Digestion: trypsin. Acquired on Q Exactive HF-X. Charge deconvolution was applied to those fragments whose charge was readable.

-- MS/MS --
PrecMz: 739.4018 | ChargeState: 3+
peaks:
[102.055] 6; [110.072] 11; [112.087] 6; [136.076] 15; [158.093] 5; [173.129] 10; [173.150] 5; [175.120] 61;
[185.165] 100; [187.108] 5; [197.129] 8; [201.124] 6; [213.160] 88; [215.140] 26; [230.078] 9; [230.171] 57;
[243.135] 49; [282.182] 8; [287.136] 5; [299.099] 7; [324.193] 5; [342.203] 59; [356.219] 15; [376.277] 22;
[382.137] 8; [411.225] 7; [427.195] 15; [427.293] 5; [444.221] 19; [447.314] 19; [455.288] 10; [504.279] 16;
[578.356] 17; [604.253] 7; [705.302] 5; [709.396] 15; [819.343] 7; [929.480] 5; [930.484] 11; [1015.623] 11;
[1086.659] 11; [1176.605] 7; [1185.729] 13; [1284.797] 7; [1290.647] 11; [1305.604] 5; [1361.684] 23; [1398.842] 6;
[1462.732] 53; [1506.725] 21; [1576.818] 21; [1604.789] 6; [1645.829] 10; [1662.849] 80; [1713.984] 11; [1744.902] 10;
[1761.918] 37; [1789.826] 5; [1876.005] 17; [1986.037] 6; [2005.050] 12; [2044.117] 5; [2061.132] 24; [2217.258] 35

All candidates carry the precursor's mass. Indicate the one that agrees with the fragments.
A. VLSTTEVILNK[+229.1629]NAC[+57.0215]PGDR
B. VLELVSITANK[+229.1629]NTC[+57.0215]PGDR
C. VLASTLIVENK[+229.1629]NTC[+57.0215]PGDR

(B)
The number of matched b and y ions is 4 for A, 14 for B and 9 for C.

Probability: 99%
Matched peaks: 102.055: imm(E); 112.087: imm(R-NH3); 158.093: y1-NH3; 173.129: int. SI-CO; 175.120: y1; 185.165: a2; 187.108: int. VS; 197.129: int. IT-H2O; 201.124: int. SI; 213.160: b2; 215.140: int. IT; 230.171: cleaved tag; 243.135: int. LE; 287.136: int. TAN; 324.193: b3-H2O; 342.203: b3; 356.219: int. LEL; 427.195: y4-NH3; 427.293: a4; 444.221: y4; 455.288: b4; 604.253: y5; 705.302: y6; 819.343: y7; 1176.605: y8; 1290.647: y9; 1361.684: y10; 1462.732: y11; 1645.829: y13-NH3; 1662.849: y13; 1744.902: y14-NH3; 1761.918: y14; 1986.037: y16-H2O